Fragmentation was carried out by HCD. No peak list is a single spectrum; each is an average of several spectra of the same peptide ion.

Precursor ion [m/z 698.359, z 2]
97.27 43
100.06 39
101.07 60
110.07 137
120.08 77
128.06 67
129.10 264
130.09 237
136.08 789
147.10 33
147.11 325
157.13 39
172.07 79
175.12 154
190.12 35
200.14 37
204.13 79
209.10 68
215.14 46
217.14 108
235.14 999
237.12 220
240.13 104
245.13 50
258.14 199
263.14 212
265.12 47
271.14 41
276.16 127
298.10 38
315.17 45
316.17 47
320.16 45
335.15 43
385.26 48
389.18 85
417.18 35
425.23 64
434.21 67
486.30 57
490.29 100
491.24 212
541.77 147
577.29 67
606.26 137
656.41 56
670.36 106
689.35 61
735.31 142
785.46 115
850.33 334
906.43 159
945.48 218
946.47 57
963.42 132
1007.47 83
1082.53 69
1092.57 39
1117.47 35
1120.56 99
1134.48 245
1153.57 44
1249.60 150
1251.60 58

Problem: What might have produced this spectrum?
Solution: TYQERLDTLEK
Conf.: 99%

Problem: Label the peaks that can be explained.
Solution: 101.07 imm(Q) | 129.10 y1-H2O | 130.09 y1-NH3 | 136.08 imm(Y) | 147.11 y1 | 237.12 a2 | 258.14 y2-H2O | 265.12 b2 | 276.16 y2 | 490.29 y4 | 689.35 p-H2O++ | 906.43 b7 | 1007.47 b8 | 1092.57 a9 | 1120.56 b9 | 1249.60 b10

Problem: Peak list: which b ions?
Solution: b2, b7, b8, b9 and b10.